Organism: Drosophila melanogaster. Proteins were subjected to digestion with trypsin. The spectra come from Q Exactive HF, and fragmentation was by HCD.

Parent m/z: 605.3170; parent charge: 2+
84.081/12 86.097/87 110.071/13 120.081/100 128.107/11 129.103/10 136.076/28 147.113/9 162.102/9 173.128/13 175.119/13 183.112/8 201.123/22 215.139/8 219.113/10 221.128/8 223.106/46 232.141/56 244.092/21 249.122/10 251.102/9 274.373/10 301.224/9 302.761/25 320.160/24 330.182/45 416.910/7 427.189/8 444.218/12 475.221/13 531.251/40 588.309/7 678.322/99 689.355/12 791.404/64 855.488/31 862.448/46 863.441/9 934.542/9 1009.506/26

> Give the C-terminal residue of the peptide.
Arginine, R.

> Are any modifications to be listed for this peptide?
No modification to report.

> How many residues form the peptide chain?
It has 11 residues.

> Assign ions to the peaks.
- imm. L/I, 86.10
- imm. F, 120.08
- a2, 173.13
- y1, 175.12
- b2-18, 183.11
- b2, 201.12
- internal-FA, 219.11
- internal-TF-28, 221.13
- y2, 232.14
- internal-TF, 249.12
- internal-TFA, 320.16
- b3-18, 330.18
- y4-17, 427.19
- y4, 444.22
- y5, 531.25
- y6, 678.32
- y7, 791.40
- y8, 862.45
- y9, 1009.51

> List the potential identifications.
VTFALFSPDGR
ID confidence: 99%

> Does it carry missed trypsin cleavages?
The peptide contains none.

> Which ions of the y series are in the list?
y1, y2, y4, y5, y6, y7, y8 and y9.

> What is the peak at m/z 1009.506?
mz=1009.506; ion=y9; description=the last 9 residues (FALFSPDGR), charge 1+

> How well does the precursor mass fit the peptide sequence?
Error in ppm: +0.4 (calculated m/z 605.3168).